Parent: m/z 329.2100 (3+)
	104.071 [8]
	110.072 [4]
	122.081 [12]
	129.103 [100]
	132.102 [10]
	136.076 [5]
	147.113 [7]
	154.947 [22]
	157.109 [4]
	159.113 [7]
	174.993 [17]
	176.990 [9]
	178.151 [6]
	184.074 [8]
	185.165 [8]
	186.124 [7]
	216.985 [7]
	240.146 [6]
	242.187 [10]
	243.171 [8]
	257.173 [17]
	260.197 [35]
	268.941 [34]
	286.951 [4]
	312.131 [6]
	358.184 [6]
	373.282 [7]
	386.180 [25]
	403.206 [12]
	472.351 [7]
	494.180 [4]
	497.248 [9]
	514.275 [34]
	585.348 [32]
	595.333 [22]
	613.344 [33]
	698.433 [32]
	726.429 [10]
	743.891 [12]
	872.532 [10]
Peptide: RGDGKVIKL (very strong)
Formula: C43H80N14O12
Calculated monoisotopic mass: 984.6080 Da
Explained intensity: 47%
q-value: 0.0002
Organism: Homo sapiens
Observed mass: 984.608 Da
Ions assigned: 260.197 -> y2 | 514.275 -> b5 | 613.344 -> b6 | 698.433 -> a7 | 585.348 -> a6 | 386.180 -> b4 | 595.333 -> b6-H2O | 132.102 -> y1 | 242.187 -> y2-H2O | 726.429 -> b7 | 497.248 -> b5-NH3 | 243.171 -> y2-NH3 | 373.282 -> y3 | 472.351 -> y4 | 358.184 -> a4 | 312.131 -> b3-NH3

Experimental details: Sample species: Homo sapiens. Experimental condition: strain: HCT116; material: colon cancer cells. Was there a digestion step? No, the peptides were measured without protease treatment. Instrument used: Orbitrap Fusion Lumos.